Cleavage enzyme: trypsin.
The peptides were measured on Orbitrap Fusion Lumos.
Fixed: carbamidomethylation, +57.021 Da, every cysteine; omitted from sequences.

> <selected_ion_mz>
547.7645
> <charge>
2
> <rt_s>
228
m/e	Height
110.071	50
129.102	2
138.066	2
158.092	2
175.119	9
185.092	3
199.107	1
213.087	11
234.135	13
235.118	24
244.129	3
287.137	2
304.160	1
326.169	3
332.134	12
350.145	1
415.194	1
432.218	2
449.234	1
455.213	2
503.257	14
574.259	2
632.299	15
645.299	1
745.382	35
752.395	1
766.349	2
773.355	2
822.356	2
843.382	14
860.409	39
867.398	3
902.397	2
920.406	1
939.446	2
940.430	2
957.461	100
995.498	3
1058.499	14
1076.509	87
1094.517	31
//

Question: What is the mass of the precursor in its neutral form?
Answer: (m/z − 1.00728) × 2 = 1093.514 Da.

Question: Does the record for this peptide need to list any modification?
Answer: No.

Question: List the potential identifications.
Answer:
1. HPDIEAQER (99%)

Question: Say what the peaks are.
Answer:
y(1): 175.119
y(2): 304.160
y(3): 432.218
y(4): 503.257
y(5): 632.299
y(6): 745.382
y(7): 860.409
y(8): 957.461
b(2): 235.118
b(3): 350.145
b(8): 920.406
y(1)-17: 158.092
y(2)-17: 287.137
y(3)-17: 415.194
y(7)-17: 843.382
y(8)-18: 939.446
y(8)-17: 940.430
b(3)-18: 332.134
b(5)-18: 574.259
b(6)-18: 645.299
b(7)-18: 773.355
b(8)-18: 902.397
prec: 1094.517
internal PD-28: 185.092
internal PD: 213.087
internal PDI: 326.169
internal PDIE: 455.213
immonium H: 110.071

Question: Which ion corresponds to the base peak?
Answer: The peak at m/z 957.461 belongs to y(8), i.e. the last 8 residues (PDIEAQER), charge 1+.

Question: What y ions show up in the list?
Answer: y1, y2, y3, y4, y5, y6, y7 and y8.